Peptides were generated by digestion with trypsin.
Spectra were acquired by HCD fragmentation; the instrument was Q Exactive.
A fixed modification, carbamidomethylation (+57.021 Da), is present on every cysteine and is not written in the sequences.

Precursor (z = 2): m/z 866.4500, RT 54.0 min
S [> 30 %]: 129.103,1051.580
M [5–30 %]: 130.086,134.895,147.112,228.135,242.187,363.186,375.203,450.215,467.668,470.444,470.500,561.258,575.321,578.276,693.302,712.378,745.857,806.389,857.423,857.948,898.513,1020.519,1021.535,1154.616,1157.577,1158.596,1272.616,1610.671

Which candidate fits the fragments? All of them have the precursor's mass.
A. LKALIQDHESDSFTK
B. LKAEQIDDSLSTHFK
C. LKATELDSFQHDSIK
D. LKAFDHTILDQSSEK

D.

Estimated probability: 0.99
Ion assignments: {"147.112": "y1 +K", "363.186": "y3 +SE", "450.215": "y4 +S", "578.276": "y5 +Q", "693.302": "y6 +D", "806.389": "y7 +L", "1020.519": "y9 +TI", "1157.577": "y10 +H", "1272.616": "y11 +D", "745.857": "y13²⁺ +AF", "242.187": "b2 +LK", "575.321": "b5 +AFD", "712.378": "b6 +H", "1154.616": "b10", "129.103": "y1-H2O", "130.086": "y1-NH3"}